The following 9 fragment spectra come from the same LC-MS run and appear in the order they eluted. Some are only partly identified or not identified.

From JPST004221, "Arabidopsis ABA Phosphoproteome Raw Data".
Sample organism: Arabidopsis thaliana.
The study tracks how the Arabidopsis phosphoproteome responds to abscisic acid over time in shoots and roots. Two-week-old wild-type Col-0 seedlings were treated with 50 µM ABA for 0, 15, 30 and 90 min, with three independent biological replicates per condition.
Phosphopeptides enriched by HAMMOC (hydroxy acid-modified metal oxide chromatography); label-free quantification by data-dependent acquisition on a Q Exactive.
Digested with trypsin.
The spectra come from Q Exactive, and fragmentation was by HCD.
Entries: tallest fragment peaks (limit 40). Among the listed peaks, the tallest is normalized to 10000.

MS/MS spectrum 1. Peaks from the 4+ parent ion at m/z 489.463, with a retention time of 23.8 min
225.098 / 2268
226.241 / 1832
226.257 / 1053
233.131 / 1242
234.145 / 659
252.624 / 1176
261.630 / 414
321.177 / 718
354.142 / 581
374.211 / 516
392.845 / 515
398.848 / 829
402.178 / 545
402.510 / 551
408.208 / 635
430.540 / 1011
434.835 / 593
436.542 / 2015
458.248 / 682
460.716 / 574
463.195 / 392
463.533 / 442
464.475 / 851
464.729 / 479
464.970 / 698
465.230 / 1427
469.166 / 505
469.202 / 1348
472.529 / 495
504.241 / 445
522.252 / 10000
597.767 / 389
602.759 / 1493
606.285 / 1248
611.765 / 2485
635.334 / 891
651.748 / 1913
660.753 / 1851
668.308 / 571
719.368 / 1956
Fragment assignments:
  234.145 y2
  321.177 y3
  408.208 y4
  465.230 y5
  522.252 y6
  261.630 y6++
  635.334 y7
  225.098 b2
  354.142 b3
  469.166 b4
  660.753 b12++
  504.241 y6-H2O
  252.624 y6-H2O++
  611.765 b12-H3PO4++
  651.748 b12-H2O++
  668.308 b13-H3PO4++
  464.970 precursor-H3PO4++++
What it could be:
* SHEN[Deamidated]GGS[Phospho]HKGFTIGGSSSK (prob. 90%)
Chemical formula: C77H120N25O33P
Share of listed intensity explained: 56%
Stretches of unproven order: S1-H2, G5-T12, S18-K19

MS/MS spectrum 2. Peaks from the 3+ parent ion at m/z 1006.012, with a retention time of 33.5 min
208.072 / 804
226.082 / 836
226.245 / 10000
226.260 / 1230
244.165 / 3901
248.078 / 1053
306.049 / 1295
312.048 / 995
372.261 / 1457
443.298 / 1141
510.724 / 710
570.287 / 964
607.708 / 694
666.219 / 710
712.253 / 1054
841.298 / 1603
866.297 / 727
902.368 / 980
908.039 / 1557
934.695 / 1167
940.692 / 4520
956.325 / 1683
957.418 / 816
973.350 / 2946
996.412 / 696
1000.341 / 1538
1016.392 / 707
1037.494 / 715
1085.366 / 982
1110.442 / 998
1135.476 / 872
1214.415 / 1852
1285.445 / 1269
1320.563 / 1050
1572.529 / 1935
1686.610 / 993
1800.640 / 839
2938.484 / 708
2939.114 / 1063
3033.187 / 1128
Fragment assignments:
  244.165 y2
  372.261 y3
  443.298 y4
  666.219 y10++
  866.297 y14++
  712.253 b6
  841.298 b7
  956.325 b8
  1085.366 b9
  1214.415 b10
  607.708 b10++
  1285.445 b11
  1572.529 b14
  1800.640 b16
  226.082 b4-H2O++
  973.350 precursor-H3PO4+++
  1000.341 precursor-NH3+++
What it could be:
* HTDDQDEDEEAGDDIDT[Phospho]S[Phospho]S[Phospho]EEAKPK (prob. 95%)
Chemical formula: C109H169N30O64P3
Share of listed intensity explained: 42%
Stretches of unproven order: H1-D6, G12-D14, T17-E21, P24-K25

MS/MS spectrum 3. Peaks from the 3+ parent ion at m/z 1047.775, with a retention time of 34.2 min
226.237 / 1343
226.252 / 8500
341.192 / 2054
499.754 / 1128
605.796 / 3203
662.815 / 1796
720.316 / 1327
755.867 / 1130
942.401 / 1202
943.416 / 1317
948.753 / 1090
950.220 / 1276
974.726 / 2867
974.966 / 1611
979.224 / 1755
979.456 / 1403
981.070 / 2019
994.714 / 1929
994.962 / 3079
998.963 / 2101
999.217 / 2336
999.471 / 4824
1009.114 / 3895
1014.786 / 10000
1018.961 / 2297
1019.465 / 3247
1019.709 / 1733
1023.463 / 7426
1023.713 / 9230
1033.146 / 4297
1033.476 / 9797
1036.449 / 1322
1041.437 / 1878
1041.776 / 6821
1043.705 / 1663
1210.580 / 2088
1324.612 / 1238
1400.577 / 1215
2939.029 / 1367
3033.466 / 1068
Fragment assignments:
  341.192 y3
  499.754 y9++
  1210.580 y11
  605.796 y11++
  1324.612 y12
  662.815 y12++
  755.867 y14++
  1400.577 b25++
  1014.786 precursor-H3PO4+++
  1041.437 precursor-H2O+++
  1041.776 precursor-NH3+++
What it could be:
* T[Phospho]VNYDSHDETDSVSSVNPDNGKDKDHGK as its M+1 isotope (prob. 15%)
* TVNYDSHDETDSVS[Phospho]SVNPDNGKDKDHGK as its M+1 isotope (prob. 10%)
* TVNYDSHDETDS[Phospho]VSSVNPDNGKDKDHGK as its M+1 isotope (prob. 10%)
* TVNYDS[Phospho]HDETDSVSSVNPDNGKDKDHGK as its M+1 isotope (prob. 10%)
* anything else (prob. 55%)

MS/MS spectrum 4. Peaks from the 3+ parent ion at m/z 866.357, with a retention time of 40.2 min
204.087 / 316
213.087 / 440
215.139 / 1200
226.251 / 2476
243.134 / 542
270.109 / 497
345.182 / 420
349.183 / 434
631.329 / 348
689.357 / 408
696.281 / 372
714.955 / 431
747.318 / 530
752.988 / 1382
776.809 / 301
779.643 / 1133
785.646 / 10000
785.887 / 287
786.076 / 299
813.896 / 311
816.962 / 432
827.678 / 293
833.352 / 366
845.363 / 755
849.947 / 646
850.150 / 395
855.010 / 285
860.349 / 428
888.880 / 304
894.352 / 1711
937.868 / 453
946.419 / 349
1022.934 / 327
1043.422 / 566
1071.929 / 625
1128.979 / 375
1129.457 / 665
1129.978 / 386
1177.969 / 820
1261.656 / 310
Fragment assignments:
  349.183 y3
  689.357 y6
  345.182 y6++
  894.352 y16++
  937.868 y17++
  1043.422 y19++
  1071.929 y20++
  1177.969 y22++
  785.646 y22+++
  243.134 b2
  845.363 y16-H3PO4++
  888.880 y17-H3PO4++
  1022.934 y20-H3PO4++
  1128.979 y22-H3PO4++
  215.139 a2
  860.349 precursor-H2O+++
  270.109 int PDG
What it could be:
* ELPDGPNSPTESTEGDDS[Phospho]PKDSSR (prob. 60%)
* ELPDGPNSPTES[Phospho]TEGDDSPKDSSR (prob. 15%)
* ELPDGPNSPT[Phospho]ESTEGDDSPKDSSR (prob. 5%)
* ELPDGPNSPTEST[Phospho]EGDDSPKDSSR (prob. 5%)

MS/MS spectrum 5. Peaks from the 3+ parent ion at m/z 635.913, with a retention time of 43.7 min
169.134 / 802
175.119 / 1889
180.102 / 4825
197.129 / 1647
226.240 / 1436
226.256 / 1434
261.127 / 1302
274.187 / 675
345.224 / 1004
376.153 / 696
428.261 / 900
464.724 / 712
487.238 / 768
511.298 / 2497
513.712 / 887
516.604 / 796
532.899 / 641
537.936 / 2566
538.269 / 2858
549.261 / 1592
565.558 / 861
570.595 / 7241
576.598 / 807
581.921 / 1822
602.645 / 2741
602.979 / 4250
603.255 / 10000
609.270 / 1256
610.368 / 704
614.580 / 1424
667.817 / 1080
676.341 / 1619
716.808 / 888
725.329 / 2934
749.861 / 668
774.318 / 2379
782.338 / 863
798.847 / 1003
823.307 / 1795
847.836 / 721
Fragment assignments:
  175.119 y1
  274.187 y2
  345.224 y3
  823.307 y12++
  261.127 b2
  376.153 b3
  782.338 b6
  428.261 y4-H3PO4
  609.270 y5-H3PO4
  513.712 y8-H3PO4++
  716.808 y11-H3PO4++
  774.318 y12-H3PO4++
  847.836 y13-H3PO4++
  197.129 b2-CH4SO
  603.255 precursor-H3PO4+++
  614.580 precursor-CH4SO+++
What it could be:
* LM[Oxidation]DYKDT[Phospho]HVT[Phospho]T[Phospho]AVR (prob. 95%)
Chemical formula: C71H119N20O33P3S
Share of listed intensity explained: 38%
Stretches of unproven order: L1-M2, Y4-D6, T7-T11

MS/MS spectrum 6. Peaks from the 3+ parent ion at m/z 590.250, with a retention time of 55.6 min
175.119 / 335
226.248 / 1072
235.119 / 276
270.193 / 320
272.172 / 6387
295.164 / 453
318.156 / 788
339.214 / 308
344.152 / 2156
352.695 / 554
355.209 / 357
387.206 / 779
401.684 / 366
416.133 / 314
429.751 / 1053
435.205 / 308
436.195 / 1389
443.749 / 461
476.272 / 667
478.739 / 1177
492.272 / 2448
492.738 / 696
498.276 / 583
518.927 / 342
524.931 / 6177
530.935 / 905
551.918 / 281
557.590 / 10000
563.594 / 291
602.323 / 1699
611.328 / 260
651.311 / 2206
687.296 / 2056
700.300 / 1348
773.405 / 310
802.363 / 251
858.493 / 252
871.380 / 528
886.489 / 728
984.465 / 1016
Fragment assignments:
  175.119 y1
  272.172 y2
  687.296 y5
  344.152 y5++
  270.193 b2
  802.363 b6
  401.684 b6++
  355.209 y3-H3PO4
  492.272 y4-H3PO4
  295.164 y5-H3PO4++
  435.205 y7-H3PO4++
  339.214 b3-H3PO4
  476.272 b4-H3PO4
  352.695 b6-H3PO4++
  871.380 b7-H3PO4
  436.195 b7-H3PO4++
  984.465 b8-H3PO4
  492.738 b8-H3PO4++
  700.300 b11-H3PO4++
  557.590 precursor-H3PO4+++
  235.119 int PH
  416.133 int PHT[Phospho]
What it could be:
* RLS[Phospho]HLDS[Phospho]IPHT[Phospho]PR (prob. 95%)
Chemical formula: C66H112N23O28P3
Share of listed intensity explained: 63%
Stretches of unproven order: R1-L2, S3-D6, S7-I8, P9-T11

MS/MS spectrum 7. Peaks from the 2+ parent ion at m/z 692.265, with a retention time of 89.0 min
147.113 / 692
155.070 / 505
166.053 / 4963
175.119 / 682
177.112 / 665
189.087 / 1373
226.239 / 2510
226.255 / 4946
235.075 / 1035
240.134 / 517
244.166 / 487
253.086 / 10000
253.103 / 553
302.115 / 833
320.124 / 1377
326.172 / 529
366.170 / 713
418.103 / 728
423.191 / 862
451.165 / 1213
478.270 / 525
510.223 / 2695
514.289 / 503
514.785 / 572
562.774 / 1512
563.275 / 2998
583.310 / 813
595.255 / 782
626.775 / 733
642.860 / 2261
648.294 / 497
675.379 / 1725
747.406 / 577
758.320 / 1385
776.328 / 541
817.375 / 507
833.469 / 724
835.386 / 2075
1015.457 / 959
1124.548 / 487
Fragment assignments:
  166.053 y1
  253.086 y2
  366.170 y3
  423.191 y4
  510.223 y5
  835.386 y8
  418.103 b3
  189.087 y2-CH4SO
  235.075 y2-H2O
  817.375 y8-H2O
  320.124 b3-H3PO4
  451.165 b4-H3PO4
  776.328 b7-H3PO4
  326.172 int PDI
  583.310 int PDISGL
What it could be:
* YSS[Phospho]MPDISGLSM[Oxidation] (prob. 50%)
* YS[Phospho]SMPDISGLSM[Oxidation] (prob. 45%)

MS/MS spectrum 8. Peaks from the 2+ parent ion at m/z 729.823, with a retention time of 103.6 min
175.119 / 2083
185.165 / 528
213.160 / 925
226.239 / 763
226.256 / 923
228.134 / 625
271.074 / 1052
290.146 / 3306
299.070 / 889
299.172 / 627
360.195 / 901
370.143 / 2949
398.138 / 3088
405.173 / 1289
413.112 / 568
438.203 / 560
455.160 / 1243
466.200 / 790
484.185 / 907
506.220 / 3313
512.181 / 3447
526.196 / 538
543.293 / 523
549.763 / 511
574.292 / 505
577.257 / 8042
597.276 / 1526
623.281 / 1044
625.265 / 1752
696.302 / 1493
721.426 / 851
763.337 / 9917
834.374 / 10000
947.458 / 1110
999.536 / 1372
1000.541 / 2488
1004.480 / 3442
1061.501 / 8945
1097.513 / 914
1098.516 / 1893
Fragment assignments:
  175.119 y1
  290.146 y2
  405.173 y3
  506.220 y4
  577.257 y5
  763.337 y6
  834.374 y7
  947.458 y8
  1004.480 y9
  1061.501 y10
  299.070 b2
  398.138 b3
  455.160 b4
  512.181 b5
  625.265 b6
  696.302 b7
  271.074 a2
  370.143 a3
  484.185 a5
  228.134 int GGL
  299.172 int GGLA
What it could be:
* C[Trioxidation]FVGGLAWATDDR (prob. 85%)
* anything else (prob. 15%)
Chemical formula: C62H91N17O22S
Share of listed intensity explained: 79%
Stretches of unproven order: C1-F2

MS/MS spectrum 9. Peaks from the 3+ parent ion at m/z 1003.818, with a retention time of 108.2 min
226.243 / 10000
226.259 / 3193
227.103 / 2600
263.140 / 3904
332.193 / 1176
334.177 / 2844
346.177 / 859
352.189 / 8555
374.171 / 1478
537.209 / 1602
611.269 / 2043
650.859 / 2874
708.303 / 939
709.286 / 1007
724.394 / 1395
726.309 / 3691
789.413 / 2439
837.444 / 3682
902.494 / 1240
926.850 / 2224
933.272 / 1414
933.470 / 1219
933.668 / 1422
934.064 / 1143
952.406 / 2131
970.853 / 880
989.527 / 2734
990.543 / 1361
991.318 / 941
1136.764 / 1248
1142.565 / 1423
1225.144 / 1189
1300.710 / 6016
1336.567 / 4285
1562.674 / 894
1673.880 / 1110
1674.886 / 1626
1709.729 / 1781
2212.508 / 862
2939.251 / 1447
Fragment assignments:
  332.193 y3
  789.413 y7
  902.494 y8
  989.527 y9
  1300.710 y12
  650.859 y12++
  724.394 y13++
  1673.880 y15
  837.444 y15++
  1142.565 y21++
  726.309 b8
  952.406 b10
  1336.567 b14
  1562.674 b16
  1709.729 b17
  708.303 b8-H2O
  709.286 b8-NH3
  227.103 int PE
  346.177 int FPT
  374.171 int PEF
  611.269 int PEPSAE
  1674.886 y15 M+1
What it could be:
* N[Deamidated]AGPGNDVPEPSAEPEFPTLSLSEIQNAK (prob. 55%)
* NAGPGN[Deamidated]DVPEPSAEPEFPTLSLSEIQNAK (prob. 30%)
* anything else (prob. 15%)